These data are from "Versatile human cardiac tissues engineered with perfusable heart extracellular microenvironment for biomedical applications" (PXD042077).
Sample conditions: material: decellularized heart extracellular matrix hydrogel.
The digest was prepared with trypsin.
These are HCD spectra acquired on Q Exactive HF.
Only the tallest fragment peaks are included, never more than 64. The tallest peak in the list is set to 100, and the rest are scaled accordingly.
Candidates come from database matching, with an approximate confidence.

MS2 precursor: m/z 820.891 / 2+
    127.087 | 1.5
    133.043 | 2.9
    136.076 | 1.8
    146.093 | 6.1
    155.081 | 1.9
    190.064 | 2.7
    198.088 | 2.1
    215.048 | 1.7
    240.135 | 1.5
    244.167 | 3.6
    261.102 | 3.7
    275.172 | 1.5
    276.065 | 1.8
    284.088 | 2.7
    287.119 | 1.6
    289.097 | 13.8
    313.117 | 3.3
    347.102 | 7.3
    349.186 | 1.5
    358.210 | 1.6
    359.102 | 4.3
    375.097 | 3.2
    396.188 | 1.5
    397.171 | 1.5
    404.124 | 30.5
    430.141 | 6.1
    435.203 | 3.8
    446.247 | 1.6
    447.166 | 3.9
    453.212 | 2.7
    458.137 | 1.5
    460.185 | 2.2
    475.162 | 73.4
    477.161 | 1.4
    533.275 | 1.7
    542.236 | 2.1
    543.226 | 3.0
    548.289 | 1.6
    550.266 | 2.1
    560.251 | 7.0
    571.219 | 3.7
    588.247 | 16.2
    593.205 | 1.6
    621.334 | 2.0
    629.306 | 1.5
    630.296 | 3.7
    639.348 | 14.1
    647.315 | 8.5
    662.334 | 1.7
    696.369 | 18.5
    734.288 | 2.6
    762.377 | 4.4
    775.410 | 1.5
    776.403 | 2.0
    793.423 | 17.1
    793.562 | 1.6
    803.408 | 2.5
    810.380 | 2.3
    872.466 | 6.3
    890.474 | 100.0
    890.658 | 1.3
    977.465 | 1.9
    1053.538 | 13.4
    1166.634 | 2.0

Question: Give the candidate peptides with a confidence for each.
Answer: [+57.0215]-AC[+57.0215]DALYPPGPPSNPK (prob. 90%)

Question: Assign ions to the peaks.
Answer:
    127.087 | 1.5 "int(PG-28)"
    133.043 | 2.9 "immonium C(cam)"
    136.076 | 1.8 "immonium Y"
    146.093 | 6.1 "unassigned"
    155.081 | 1.9 "int(PG)"
    190.064 | 2.7 "unassigned"
    198.088 | 2.1 "unassigned"
    215.048 | 1.7 "unassigned"
    240.135 | 1.5 "unassigned"
    244.167 | 3.6 "y(2)"
    261.102 | 3.7 "a(2)"
    275.172 | 1.5 "unassigned"
    276.065 | 1.8 "int(C[+57.0215]D)"
    284.088 | 2.7 "unassigned"
    287.119 | 1.6 "unassigned"
    289.097 | 13.8 "b(2)"
    313.117 | 3.3 "unassigned"
    347.102 | 7.3 "int(C[+57.0215]DA)"
    349.186 | 1.5 "int(PPGP)"
    358.210 | 1.6 "y(3)"
    359.102 | 4.3 "unassigned"
    375.097 | 3.2 "unassigned"
    396.188 | 1.5 "int(PPSN)"
    397.171 | 1.5 "unassigned"
    404.124 | 30.5 "b(3)"
    430.141 | 6.1 "unassigned"
    435.203 | 3.8 "unassigned"
    446.247 | 1.6 "unassigned"
    447.166 | 3.9 "a(4)"
    453.212 | 2.7 "unassigned"
    458.137 | 1.5 "unassigned"
    460.185 | 2.2 "int(C[+57.0215]DAL)"
    475.162 | 73.4 "b(4)"
    477.161 | 1.4 "unassigned"
    533.275 | 1.7 "int(PPGPPS)"
    542.236 | 2.1 "unassigned"
    543.226 | 3.0 "unassigned"
    548.289 | 1.6 "unassigned"
    550.266 | 2.1 "int(PGPPSN)"
    560.251 | 7.0 "a(5)"
    571.219 | 3.7 "unassigned"
    588.247 | 16.2 "b(5)"
    593.205 | 1.6 "unassigned"
    621.334 | 2.0 "y(6)-18"
    629.306 | 1.5 "unassigned"
    630.296 | 3.7 "unassigned"
    639.348 | 14.1 "y(6)"
    647.315 | 8.5 "unassigned"
    662.334 | 1.7 "unassigned"
    696.369 | 18.5 "y(7)"
    734.288 | 2.6 "unassigned"
    762.377 | 4.4 "unassigned"
    775.410 | 1.5 "y(8)-18"
    776.403 | 2.0 "unassigned"
    793.423 | 17.1 "y(8)"
    793.562 | 1.6 "unassigned"
    803.408 | 2.5 "unassigned"
    810.380 | 2.3 "unassigned"
    872.466 | 6.3 "y(9)-18"
    890.474 | 100.0 "y(9)"
    890.658 | 1.3 "unassigned"
    977.465 | 1.9 "unassigned"
    1053.538 | 13.4 "y(10)"
    1166.634 | 2.0 "unassigned"

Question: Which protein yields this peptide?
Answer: Titin (A0A480SN35), residues 19771 to 19785; number of other genes with the same peptide: 19.